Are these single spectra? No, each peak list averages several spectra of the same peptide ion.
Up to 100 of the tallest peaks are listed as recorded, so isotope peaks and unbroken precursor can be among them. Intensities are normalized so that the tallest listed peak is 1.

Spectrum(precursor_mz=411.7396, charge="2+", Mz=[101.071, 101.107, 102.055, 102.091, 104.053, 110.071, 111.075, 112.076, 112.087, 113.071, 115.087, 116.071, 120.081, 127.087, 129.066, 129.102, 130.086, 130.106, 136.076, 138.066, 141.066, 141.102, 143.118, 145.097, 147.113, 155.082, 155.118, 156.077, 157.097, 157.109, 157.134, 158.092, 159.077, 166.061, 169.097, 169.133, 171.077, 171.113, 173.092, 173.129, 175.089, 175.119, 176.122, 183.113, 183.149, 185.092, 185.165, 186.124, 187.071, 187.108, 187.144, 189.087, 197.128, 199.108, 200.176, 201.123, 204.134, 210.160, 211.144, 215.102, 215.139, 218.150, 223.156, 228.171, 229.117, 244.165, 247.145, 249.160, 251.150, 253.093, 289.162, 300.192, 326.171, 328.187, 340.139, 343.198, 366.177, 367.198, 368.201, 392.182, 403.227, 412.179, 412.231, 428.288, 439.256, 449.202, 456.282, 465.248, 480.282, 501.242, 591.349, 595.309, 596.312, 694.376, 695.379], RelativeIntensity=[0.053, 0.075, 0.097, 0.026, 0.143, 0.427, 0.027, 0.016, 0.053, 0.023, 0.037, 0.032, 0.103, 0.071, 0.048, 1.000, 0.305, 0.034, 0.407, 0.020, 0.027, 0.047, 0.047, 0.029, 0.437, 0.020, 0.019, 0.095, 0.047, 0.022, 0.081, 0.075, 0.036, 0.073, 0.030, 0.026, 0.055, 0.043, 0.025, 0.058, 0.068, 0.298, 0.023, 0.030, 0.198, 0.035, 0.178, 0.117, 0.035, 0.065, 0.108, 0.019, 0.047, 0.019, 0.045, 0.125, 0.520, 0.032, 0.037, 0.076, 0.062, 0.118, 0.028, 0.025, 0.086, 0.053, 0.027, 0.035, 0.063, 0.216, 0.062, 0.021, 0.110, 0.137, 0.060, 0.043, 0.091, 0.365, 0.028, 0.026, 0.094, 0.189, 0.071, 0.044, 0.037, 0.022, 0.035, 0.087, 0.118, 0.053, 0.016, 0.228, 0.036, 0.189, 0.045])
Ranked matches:
* KVDLYGK, probability 0.99
Modified residues: none; Explained intensity: 50%; From protein: Outer membrane porin F (ompF, P02931); Organism: Escherichia coli
Identified fragments: y1 (147.113); y2 (204.134); y3 (367.198); y4 (480.282); y5 (595.309); y6 (694.376); b2 (228.171); b3 (343.198); b4 (456.282); y1-H2O (129.102); y1-NH3 (130.086); y2-H2O (186.124); y2-NH3 (187.108); b2-H2O (210.160); b2-NH3 (211.144); b3-NH3 (326.171); b4-NH3 (439.256); a1 (101.107); a2 (200.176); a4 (428.288); p-NH3(2+) (403.227); internal VDL (328.187); internal DLY (392.182); internal DLYG (449.202); Y immonium (136.076); y1-H2O M+1 (130.106); y3 M+1 (368.201); y5 M+1 (596.312); y6 M+1 (695.379)

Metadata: Sample origin: Escherichia coli. The data were collected using HCD fragmentation.